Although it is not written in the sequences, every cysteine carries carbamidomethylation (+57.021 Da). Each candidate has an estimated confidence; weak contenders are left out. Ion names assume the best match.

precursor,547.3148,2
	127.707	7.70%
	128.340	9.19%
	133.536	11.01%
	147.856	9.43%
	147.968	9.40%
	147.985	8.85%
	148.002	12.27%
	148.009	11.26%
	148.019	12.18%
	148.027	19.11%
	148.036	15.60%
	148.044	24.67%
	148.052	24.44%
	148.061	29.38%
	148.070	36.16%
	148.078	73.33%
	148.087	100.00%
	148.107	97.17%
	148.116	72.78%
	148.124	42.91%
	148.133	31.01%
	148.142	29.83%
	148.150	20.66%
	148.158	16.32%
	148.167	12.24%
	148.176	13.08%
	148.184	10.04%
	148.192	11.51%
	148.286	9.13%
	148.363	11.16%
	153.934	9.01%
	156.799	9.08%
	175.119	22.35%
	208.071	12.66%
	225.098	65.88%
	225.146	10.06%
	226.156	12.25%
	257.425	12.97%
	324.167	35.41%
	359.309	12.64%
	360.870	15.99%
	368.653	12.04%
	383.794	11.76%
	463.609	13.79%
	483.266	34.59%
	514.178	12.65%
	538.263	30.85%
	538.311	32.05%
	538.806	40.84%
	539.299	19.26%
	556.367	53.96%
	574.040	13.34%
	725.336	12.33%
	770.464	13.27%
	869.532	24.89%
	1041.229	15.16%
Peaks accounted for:
y1: 175.119
b2: 225.098
b3: 324.167
b5: 538.263
precursor-H2O^2: 538.311
precursor-NH3^2: 538.806
y4: 556.367
y6: 770.464
y7: 869.532
Top hit: SHVVDKRPR, probability 98%
Mods: none
Monoisotopic mass: 1092.6152 Da
Precursor mass error: -0.2 ppm
Intensity explained: 24%
Backbone bonds with an ion: 4 of 8
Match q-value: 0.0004
Neutral mass: 1092.615 Da

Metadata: The proteins had been digested by trypsin. The spectra were recorded on Orbitrap Fusion.